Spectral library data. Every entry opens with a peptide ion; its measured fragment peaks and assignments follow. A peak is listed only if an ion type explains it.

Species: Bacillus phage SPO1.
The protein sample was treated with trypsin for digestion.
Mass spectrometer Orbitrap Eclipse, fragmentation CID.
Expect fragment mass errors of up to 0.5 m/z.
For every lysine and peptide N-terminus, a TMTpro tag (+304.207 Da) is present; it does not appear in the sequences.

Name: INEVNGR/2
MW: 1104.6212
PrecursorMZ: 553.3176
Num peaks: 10
418.25 63 b1
445.08 100 y4
446.12 16 y4 M+1
504.16 22 a2
544.35 33 parent-H2O²⁺
545.01 78 parent-NH3²⁺
661.02 77 b3
688.06 42 y6
760.13 44 b4
874.07 32 b5
Assignment confidence: 0.95

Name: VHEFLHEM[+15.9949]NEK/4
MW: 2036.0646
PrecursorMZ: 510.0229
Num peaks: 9
271.10 32 b2²⁺
335.68 42 b3²⁺
404.28 55 b1
448.59 75 b8³⁺
529.66 100 b10³⁺
534.21 27 b6²⁺
598.83 33 b7²⁺
684.54 59 y8²⁺
748.81 60 y9²⁺
Assignment confidence: 0.99

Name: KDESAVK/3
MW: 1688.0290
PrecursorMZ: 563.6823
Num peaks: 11
426.67 100 b2²⁺
434.09 13 y1-NH3
451.13 46 y1
490.99 54 b3²⁺
534.78 18 b4²⁺
550.27 16 y2
570.37 13 b5²⁺
619.67 23 b6²⁺
708.37 30 y4
837.16 35 y5
838.05 11 y5 M+1
Assignment confidence: 0.98

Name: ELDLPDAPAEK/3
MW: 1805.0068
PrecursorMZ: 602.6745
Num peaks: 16
374.71 100 y4²⁺
410.27 11 y5²⁺
451.17 31 y1
452.29 8 y1 M+1
494.25 10 b6²⁺
507.26 7 y7-H2O²⁺
516.24 26 y7²⁺
529.84 58 b7²⁺
578.14 5 b8²⁺
580.25 24 y2
581.28 8 y2 M+1
613.89 14 b9²⁺
651.26 7 y3
748.19 29 y4
749.21 6 y4 M+1
1058.45 57 b7
Assignment confidence: 0.99